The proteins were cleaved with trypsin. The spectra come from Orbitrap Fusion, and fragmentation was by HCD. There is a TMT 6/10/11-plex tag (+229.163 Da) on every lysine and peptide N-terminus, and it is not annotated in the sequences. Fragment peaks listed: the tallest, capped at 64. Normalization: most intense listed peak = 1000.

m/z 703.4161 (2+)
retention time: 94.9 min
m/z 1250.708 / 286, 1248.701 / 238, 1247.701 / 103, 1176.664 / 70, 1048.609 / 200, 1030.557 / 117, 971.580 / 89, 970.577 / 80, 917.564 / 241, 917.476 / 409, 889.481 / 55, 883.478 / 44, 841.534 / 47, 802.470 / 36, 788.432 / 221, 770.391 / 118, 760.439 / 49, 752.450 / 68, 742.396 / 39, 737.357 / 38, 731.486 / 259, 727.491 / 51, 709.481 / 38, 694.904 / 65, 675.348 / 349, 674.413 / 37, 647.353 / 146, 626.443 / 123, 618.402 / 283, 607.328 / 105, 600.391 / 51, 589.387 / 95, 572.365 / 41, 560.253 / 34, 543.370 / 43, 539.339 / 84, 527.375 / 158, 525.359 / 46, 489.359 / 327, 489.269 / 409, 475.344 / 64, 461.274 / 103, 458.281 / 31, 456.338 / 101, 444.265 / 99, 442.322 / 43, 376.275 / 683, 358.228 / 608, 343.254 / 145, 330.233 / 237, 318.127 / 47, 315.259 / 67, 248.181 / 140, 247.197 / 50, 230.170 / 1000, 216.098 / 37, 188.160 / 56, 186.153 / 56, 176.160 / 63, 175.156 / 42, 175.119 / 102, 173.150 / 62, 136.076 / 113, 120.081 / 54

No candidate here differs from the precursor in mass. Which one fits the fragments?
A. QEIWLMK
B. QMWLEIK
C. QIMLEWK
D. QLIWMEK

Candidate B. The matched b and y ions number 4 for A, 12 for B, 4 for C and 4 for D.

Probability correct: 99%
Peak labels:
cleaved tag	230.170
y1	376.275
b1	358.228
b2	489.269
b5	917.476
b3	675.348
y2	489.359
y3	618.402
y4	731.486
y5	917.564
a1	330.233
b4	788.432
y6	1048.609
a3	647.353
b6	1030.557
a2	461.274
parent-NH3^2	694.904
a5	889.481
y3-H2O	600.391
a4	760.439
internal MW	318.127
internal MWLE	560.253